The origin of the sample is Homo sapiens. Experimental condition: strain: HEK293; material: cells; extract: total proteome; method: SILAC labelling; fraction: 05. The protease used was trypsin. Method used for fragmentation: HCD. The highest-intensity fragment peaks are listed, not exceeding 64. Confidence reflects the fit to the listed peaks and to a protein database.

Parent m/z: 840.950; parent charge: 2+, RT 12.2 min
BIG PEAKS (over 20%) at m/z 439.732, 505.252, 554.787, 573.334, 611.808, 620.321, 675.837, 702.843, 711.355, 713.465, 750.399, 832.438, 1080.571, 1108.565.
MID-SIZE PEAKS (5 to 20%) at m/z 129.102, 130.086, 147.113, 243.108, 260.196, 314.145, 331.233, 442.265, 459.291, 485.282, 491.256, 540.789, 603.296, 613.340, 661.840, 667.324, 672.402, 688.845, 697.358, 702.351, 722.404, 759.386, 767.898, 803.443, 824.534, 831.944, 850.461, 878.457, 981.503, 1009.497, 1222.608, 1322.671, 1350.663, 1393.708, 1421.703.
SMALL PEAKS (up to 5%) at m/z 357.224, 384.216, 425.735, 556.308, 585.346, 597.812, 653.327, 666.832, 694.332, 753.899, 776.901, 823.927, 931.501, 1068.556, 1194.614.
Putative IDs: {"RTVQQHQMVNQALK": "confident, 99%"}
Modifications: none | Elemental formula: C70H121N25O21S | Backbone bonds with an ion: 11 of 13 | Organism: Homo sapiens
Annotated peaks: 147.113 y1; 260.196 y2; 331.233 y3; 459.291 y4; 573.334 y5; 672.402 y6; 803.443 y7; 931.501 y8; 1068.556 y9; 357.224 b3; 485.282 b4; 613.340 b5; 750.399 b6; 878.457 b7; 439.732 b7(2+); 1009.497 b8; 505.252 b8(2+); 1108.565 b9; 554.787 b9(2+); 1222.608 b10; 611.808 b10(2+); 1350.663 b11; 675.837 b11(2+); 1421.703 b12; 711.355 b12(2+); 767.898 b13(2+); 129.102 y1-H2O; 130.086 y1-NH3; 442.265 y4-NH3; 556.308 y5-NH3; 753.899 y13-H2O(2+); 603.296 b10-NH3(2+); 666.832 b11-H2O(2+); 667.324 b11-NH3(2+); 702.351 b12-H2O(2+); 702.843 b12-NH3(2+); 759.386 b13-NH3(2+); 585.346 a5; 722.404 a6; 850.461 a7; 981.503 a8; 1080.571 a9; 1194.614 a10; 1322.671 a11; 1393.708 a12; 831.944 p-H2O(2+); 832.438 p-NH3(2+); 243.108 int NQ; 314.145 int NQA